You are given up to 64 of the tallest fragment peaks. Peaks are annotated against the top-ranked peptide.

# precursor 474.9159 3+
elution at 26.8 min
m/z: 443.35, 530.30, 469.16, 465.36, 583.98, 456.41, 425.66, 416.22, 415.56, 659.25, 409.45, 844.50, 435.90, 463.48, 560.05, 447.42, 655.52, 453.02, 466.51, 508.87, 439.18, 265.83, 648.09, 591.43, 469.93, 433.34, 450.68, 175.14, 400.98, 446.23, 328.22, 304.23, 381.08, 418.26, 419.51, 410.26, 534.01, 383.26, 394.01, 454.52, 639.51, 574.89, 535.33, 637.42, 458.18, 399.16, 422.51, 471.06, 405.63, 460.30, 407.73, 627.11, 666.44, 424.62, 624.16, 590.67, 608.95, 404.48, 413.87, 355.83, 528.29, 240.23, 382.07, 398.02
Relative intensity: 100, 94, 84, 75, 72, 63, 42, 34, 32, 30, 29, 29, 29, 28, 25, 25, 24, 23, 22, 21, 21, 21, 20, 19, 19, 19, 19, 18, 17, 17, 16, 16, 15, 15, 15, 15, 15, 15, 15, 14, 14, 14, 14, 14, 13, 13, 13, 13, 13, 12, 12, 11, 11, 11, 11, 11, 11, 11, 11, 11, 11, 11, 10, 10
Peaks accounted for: y_1 +R (175.14) | y_2 +E (304.23) | y_4 +PE (530.30) | y_5 +E (659.25) | y_7 +GQ (844.50) | y_9^2 +PQ (535.33) | y_10^2 +P (583.98) | y_11^2 +K (648.09) | b_8^2 (447.42) | b_2-17 (240.23) | y_3 or b_4-18 (433.34) | parent-18^3 (469.16)
Sequence: KKPPQGQEPEER (prob. 99%)
Modified residues: none
Elemental formula: C60H99N19O21
Theoretical neutral mass: 1421.7263 Da
Bond coverage: 8 of 11
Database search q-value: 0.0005
Source protein: Microtubule-associated protein 6 (MAP6, A0A6J0V473)
Residues: 198-209
Species: Pogona vitticeps
Neutral mass: 1421.726 Da

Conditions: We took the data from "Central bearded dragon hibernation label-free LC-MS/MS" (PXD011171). The specimen is from Pogona vitticeps. The digesting enzyme was trypsin. Instrument for these spectra: Orbitrap Fusion Lumos. Fragments were measured at unit resolution, so match them within 0.5 m/z.